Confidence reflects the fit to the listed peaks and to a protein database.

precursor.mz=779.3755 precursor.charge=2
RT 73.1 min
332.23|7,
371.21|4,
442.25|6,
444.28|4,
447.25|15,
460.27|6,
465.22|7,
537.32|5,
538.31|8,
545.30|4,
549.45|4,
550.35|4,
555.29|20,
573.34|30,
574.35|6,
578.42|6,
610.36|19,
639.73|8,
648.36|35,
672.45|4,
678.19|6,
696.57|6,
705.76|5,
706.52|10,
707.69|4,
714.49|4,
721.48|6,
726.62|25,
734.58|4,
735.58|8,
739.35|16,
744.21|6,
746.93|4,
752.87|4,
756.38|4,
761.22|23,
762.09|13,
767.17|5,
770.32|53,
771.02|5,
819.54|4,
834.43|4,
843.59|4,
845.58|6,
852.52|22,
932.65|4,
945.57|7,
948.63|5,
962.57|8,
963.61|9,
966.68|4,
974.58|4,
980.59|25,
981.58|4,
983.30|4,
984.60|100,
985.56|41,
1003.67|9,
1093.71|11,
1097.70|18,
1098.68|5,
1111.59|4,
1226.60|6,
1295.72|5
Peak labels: 447.25 = b4-H2O or y4; 465.22 = b4; 550.35 = a5; 578.42 = b5; 610.36 = y5; 648.36 = y11^2; 721.48 = y6-H2O; 739.35 = y6; 770.32 = precursor-H2O^2; 819.54 = b7; 834.43 = y7-H2O; 852.52 = y7; 948.63 = b8; 962.57 = y8-H2O; 963.61 = y8-NH3; 980.59 = y8; 981.58 = y8 isotope; 1093.71 = y9; 1111.59 = b9; 1226.60 = b10; 1295.72 = y11
Best match: FDSDIQLEYN[Deamidated]GKK
Confidence: 0.98
PTMs: deamidation on N10
Chemical formula: C69H104N16O25
Monoisotopic mass: 1556.7359 Da
Precursor mass error: +0.4 ppm
Observed mass: 1556.736 Da

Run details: The sample derives from Staphylococcus aureus subsp. aureus str. Newman. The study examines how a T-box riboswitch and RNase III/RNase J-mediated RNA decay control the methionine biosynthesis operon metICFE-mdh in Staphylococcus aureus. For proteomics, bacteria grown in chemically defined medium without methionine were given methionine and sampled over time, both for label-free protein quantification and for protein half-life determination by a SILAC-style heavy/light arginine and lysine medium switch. Cleaved with trypsin. Precursors were fragmented using CID. Expect fragment mass errors of up to 0.5 m/z.